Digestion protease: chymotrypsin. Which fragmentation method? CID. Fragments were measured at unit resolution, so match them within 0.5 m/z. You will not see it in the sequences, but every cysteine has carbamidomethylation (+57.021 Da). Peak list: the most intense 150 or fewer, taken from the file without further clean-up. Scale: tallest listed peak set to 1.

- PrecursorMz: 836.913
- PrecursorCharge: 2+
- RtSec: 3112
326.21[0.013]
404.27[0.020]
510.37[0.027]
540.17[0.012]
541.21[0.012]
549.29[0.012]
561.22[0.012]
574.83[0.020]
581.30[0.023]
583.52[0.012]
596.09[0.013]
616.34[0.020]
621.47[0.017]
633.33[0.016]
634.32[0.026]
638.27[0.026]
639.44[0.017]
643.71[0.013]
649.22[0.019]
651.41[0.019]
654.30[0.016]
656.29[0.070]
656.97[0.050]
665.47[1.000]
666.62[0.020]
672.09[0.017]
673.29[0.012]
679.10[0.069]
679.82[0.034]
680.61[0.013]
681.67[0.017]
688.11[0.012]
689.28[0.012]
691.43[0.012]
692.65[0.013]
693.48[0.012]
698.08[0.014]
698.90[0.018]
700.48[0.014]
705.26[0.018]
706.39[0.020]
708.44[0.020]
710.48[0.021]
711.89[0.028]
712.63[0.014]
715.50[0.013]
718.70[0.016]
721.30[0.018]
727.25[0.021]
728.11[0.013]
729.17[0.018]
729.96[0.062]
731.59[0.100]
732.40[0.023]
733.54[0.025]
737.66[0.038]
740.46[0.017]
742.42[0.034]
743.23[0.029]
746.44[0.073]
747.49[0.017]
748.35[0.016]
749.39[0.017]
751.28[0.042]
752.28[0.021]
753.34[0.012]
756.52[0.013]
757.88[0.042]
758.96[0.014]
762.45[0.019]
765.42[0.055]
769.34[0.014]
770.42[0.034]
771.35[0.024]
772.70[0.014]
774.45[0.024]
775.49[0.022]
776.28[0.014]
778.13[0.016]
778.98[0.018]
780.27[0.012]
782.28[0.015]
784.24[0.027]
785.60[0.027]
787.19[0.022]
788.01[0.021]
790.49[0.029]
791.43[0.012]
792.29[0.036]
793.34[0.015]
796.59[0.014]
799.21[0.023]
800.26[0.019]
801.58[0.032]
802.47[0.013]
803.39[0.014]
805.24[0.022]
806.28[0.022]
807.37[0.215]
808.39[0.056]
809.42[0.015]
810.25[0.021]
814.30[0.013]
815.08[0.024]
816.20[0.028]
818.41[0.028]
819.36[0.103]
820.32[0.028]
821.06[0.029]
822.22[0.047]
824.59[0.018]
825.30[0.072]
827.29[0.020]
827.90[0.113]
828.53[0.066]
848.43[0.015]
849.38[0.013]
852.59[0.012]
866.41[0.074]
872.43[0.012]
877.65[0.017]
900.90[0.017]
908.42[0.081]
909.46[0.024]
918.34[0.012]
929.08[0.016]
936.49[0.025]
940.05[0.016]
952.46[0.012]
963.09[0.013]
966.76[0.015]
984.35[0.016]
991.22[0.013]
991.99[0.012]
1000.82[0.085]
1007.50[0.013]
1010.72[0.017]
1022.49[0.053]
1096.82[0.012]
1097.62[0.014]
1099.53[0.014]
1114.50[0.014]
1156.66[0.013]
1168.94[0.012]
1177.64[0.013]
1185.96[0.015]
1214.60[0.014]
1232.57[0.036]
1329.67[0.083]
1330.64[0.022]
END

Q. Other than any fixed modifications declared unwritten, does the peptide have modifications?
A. No modification to report.

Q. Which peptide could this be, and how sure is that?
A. LTEPPLNTPENREY
Assignment confidence: very strong

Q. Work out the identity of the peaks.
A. a5 at 510.37; y4 at 581.30; y11(2+) at 665.47; b7 at 765.42; y6 at 807.37; y6 isotope at 808.39; precursor-H2O(2+) at 827.90; b8 at 866.41; y7 at 908.42; y7 isotope at 909.46; y8 at 1022.49; y10 at 1232.57; y11 at 1329.67; y11 isotope at 1330.64

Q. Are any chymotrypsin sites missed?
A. 2: after L1 and L6.

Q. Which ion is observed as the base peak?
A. m/z 665.47 is y11(2+): the last 11 residues (PPLNTPENREY), charge 2+.